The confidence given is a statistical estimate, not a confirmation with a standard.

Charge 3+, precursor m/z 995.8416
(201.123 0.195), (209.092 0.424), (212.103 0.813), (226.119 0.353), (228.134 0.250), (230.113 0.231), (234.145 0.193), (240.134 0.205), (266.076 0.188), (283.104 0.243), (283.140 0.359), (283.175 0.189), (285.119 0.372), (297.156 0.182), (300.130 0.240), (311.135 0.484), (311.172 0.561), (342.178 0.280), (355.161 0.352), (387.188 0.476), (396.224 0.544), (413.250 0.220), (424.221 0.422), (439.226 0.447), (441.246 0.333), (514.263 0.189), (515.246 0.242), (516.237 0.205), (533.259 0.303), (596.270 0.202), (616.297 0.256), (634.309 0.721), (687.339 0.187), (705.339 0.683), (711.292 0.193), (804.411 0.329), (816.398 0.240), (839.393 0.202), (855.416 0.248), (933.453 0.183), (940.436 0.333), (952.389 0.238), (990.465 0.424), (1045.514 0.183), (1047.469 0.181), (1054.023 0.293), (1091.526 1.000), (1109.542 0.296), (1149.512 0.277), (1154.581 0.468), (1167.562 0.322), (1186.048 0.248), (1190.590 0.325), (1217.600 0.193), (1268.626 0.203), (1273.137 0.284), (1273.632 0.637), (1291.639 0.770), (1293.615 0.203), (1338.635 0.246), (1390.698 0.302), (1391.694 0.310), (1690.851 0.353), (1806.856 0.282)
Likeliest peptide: VGLGNPNVQTTVDGDKVTVTGEVATQEEK, 90%
Elemental formula: C125H209N35O49 | Theoretical neutral mass: 2984.4938 Da | Intensity explained: 55% | Bond coverage: 13 of 28 | Order not fixed by the main ion series: V1-N5, P6-Q9, T10-D13, G14-K16, Q26-K29
Peak assignments: 201.123 -> internal TV | 212.103 -> internal NP | 228.134 -> internal VQ | 230.113 -> internal QT | 311.172 -> internal PNV | 342.178 -> internal NVQ | 387.188 -> y3-H2O | 413.250 -> a5 | 424.221 -> b5-NH3 | 441.246 -> b5 | 515.246 -> y4-H2O | 533.259 -> y4 | 616.297 -> y5-H2O | 634.309 -> y5 | 705.339 -> y6 | 804.411 -> y7 | 933.453 -> y8 | 990.465 -> y9 | 1045.514 -> y20-NH3(2+) | 1054.023 -> y20(2+) | 1091.526 -> y10 | 1109.542 -> y21-NH3(2+) | 1190.590 -> y11 | 1273.137 -> y24(2+) | 1273.632 -> y12-H2O | 1291.639 -> y12 | 1390.698 -> y13 | 1391.694 -> y13 iso1 | 1690.851 -> y16

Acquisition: Peptides were produced with trypsin as the protease. Peptides were fragmented with HCD and the spectra were recorded on Q Exactive.